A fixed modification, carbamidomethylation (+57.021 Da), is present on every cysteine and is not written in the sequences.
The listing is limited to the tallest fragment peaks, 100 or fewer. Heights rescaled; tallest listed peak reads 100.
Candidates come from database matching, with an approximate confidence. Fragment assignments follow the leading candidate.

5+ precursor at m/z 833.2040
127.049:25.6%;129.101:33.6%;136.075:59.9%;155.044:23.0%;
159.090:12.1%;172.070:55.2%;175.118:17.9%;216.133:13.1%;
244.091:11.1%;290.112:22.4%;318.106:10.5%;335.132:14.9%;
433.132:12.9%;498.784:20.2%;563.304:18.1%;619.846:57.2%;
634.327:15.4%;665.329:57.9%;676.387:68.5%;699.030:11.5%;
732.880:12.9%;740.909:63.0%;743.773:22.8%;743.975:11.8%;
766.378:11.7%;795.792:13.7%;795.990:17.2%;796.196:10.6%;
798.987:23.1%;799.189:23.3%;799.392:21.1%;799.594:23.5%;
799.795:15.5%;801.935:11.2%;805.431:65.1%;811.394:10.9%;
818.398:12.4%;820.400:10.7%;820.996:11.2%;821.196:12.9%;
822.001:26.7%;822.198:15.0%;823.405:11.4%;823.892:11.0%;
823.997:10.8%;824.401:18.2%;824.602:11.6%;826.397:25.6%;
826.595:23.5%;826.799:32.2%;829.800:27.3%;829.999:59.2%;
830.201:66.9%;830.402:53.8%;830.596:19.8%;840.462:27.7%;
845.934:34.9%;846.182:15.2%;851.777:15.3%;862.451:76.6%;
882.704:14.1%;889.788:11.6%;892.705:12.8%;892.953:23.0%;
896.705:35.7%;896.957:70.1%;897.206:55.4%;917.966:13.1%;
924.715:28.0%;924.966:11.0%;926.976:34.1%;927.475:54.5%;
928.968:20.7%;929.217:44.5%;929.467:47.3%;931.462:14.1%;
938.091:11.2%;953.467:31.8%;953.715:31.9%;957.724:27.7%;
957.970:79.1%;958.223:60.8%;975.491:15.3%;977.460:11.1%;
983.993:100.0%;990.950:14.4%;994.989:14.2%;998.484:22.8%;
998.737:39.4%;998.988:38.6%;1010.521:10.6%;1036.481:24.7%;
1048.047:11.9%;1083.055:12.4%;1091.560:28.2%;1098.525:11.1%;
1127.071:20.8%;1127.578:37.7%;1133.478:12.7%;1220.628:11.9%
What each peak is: y1 (175.118), y8 (840.462), y9²⁺ (498.784), y10²⁺ (563.304), y11²⁺ (619.846), y12²⁺ (676.387), y13²⁺ (740.909), y14²⁺ (805.431), y15²⁺ (862.451), y16²⁺ (926.976), y17²⁺ (983.993), y18²⁺ (1048.047), y18³⁺ (699.030), y19²⁺ (1091.560), y20²⁺ (1127.071), y23³⁺ (889.788), y26³⁺ (1010.521), y33⁵⁺ (766.378), y34⁵⁺ (798.987), b2 (172.070), b3 (335.132), b10 (1133.478), b17²⁺ (990.950), b19²⁺ (1098.525), y16-H2O²⁺ (917.966), y17-NH3²⁺ (975.491), y19-NH3²⁺ (1083.055), b2-NH3 (155.044), b3-NH3 (318.106), b4-NH3 (433.132), p-NH3⁵⁺ (829.800), imm(Y) (136.075), imm(W) (159.090), y34⁵⁺+i (799.189), y34⁵⁺+2i (799.392), y34⁵⁺+3i (799.594), p-NH3⁵⁺+i (829.999), p-NH3⁵⁺+2i (830.201), p-NH3⁵⁺+3i (830.402), y16²⁺+i (927.475), y20²⁺+i (1127.578)
Proposed sequence: GNYDEGFGHRPHKDLWASKNENEEILERPAQLANAR
Estimated confidence: high
PTMs: none | Elemental formula: C180H273N57O58 | Matched intensity: 48% | Protein's organism: Homo sapiens | Observed mass: 4160.984 Da | Stretches of unproven order: G1-N2, D4-R10, P11-K13, D14-W16, P29-A35

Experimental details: Organism of origin: Homo sapiens. Sample conditions: clinical group: histologically normal; time: fetal; material: liver; extract: basic reversed-phase peptide fractionation; method: basic reversed-phase fractionation, LTQ Orbitrap Elite; fraction: 04. Digestion: trypsin. Fragmentation method: HCD.